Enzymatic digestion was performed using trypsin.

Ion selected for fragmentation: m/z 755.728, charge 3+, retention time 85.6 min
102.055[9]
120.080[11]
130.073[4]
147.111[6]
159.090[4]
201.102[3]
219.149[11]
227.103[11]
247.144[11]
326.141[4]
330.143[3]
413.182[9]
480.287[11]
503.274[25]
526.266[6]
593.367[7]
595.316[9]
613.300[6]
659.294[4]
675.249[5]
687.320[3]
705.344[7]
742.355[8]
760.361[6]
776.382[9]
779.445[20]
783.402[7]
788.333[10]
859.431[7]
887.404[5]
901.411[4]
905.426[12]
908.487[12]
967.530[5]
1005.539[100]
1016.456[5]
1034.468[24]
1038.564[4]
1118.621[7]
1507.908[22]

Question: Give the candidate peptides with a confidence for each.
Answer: VFITDEAEELIPEWLSFVK
P(correct): 99%

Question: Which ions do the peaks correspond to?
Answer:
Imm-E 102.055
Imm-F 120.080
y1 147.111
Imm-W 159.090
a2 219.149
internal-PE 227.103
b2 247.144
internal-PEW 413.182
y4 480.287
y8^2 503.274
internal-IPEW 526.266
y5 593.367
internal-PEWLS 613.300
b6 705.344
b7 776.382
y6 779.445
b8 905.426
y7 908.487
y8 1005.539
b9-H2O 1016.456
b9 1034.468
y9 1118.621

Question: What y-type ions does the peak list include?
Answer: y1, y4, y5, y6, y7, y8 and y9.

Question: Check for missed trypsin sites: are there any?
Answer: No missed sites.

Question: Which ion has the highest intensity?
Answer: m/z: 1005.539 | Ion: y8 | Description: the last 8 residues (PEWLSFVK), charge 1+

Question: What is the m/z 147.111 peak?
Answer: It is y1 at m/z 147.111: the last residue (K), charge 1+.